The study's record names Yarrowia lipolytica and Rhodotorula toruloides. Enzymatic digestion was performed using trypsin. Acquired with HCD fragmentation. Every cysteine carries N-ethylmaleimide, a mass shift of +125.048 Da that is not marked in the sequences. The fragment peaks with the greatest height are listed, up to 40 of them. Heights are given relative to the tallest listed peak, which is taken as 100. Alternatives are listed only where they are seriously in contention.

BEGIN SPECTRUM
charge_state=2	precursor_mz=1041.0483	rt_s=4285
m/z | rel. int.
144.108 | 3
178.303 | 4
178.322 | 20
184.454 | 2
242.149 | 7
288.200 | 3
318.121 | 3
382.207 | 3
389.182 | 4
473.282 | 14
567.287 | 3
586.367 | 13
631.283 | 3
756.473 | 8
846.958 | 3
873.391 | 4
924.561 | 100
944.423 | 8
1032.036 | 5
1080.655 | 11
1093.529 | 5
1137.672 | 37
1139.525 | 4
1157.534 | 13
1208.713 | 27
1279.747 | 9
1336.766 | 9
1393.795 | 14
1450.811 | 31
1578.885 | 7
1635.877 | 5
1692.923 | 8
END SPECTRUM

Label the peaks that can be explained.
y2 288.200, y5 473.282, y6 586.367, y8 756.473, y10 924.561, y12 1080.655, y13 1137.672, y14 1208.713, y15 1279.747, y16 1336.766, y17 1393.795, y18 1450.811, y19 1578.885, y20 1635.877, y21 1692.923, y21++ 846.958, b3 242.149, b4 389.182, b7 631.283, b11 873.391, b12 944.423, b15 1157.534, b5-CH4SO 382.207, b7-CH4SO 567.287, b15-H2O 1139.525, precursor-H2O++ 1032.036

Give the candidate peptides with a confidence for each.
GALM(ox)GGQGGGAAGGVPAGILGGALR [99%]

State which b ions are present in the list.
b3, b4, b7, b11, b12 and b15.